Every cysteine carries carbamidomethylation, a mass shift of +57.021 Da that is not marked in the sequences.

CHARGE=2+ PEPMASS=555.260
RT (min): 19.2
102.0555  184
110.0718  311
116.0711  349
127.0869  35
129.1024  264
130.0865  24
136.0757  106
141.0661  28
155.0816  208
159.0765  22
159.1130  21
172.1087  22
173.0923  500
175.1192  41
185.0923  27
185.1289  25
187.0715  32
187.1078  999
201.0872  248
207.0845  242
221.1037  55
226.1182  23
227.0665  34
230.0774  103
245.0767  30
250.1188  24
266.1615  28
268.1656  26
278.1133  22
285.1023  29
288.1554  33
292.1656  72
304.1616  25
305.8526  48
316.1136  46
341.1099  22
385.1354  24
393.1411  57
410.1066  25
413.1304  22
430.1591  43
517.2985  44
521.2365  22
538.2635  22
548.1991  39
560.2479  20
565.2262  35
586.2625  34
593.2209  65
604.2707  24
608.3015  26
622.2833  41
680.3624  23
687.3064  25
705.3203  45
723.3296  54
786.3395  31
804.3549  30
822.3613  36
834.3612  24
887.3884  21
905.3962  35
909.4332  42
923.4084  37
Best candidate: AEDNYKTTPA
ID confidence: 99%
Molecular formula: C47H72N12O19; Calculated mass: 1108.5037 Da; Share of listed intensity explained: 55%; Backbone bonds with an ion: 6 of 9; Precursor neutral mass: 1108.505 Da; Specificity: one end was not made by the enzyme; Order not shown by the fragments: A1-E2, K6-T7, P9-A10
Peak assignments:
187.11,y2+
173.09,a2+
201.09,b2+
102.06,imm E
136.08,imm Y
230.08,internal DN
292.17,internal YK
593.22,b5+
393.14,internal DNY
316.11,b3+
517.30,y5+
430.16,b4+
909.43,y8+
923.41,b8+
822.36,b7+
565.23,a5+
905.40,b8-H2O+
227.07,internal ED-H2O
288.16,y3+
245.08,internal ED
804.35,b7-H2O+
250.12,internal NY-CO
680.36,y6+
413.13,b4-NH3+
521.24,internal DNYK
278.11,internal NY

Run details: This sample is of Homo sapiens origin. Protease used: trypsin. Instrument: Orbitrap Eclipse (fragmentation by HCD).